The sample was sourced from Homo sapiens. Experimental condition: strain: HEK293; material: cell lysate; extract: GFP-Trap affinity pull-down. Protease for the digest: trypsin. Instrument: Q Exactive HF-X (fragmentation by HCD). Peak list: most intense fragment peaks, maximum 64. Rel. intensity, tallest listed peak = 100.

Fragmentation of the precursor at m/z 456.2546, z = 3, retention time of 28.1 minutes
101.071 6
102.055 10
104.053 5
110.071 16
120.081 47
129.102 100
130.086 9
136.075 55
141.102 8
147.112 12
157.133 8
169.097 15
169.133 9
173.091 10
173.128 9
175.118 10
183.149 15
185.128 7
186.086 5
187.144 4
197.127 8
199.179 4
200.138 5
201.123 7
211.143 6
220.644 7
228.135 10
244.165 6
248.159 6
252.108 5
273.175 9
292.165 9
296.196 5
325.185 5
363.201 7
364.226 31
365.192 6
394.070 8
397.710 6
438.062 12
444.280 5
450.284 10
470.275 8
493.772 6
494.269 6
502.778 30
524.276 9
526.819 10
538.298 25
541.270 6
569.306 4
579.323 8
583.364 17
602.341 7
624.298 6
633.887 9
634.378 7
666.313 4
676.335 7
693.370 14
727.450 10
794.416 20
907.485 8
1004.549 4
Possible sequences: no reliable match